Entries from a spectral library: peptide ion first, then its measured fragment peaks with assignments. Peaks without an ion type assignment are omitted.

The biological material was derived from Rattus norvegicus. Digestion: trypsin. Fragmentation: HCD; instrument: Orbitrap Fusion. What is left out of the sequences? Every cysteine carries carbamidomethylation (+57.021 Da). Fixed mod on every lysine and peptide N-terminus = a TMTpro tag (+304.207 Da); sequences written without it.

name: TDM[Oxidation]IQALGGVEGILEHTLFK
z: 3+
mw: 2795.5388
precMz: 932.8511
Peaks
120.0809/122 [imm F] 305.2144/173 [intact tag] 406.2619/119 [b1] 451.3196/1000 [y1] 466.2870/131 [y5-H2O²⁺] 466.7891/135 [y5-H2O²⁺ isotope] 475.2932/111 [y5²⁺] 521.2883/378 [b2]
598.3877/569 [y2] 604.3223/172 [b3-CH4SO] 668.3234/317 [b3] 711.4713/379 [y3] 717.4089/129 [b4-CH4SO] 781.4073/195 [b4] 812.5189/526 [y4] 845.4680/223 [b5-CH4SO]
909.4644/214 [b5] 949.5776/224 [y5] 980.5020/207 [b6] 1078.6205/101 [y6] 1093.5879/115 [b7]
$$$$
Match probability: 0.99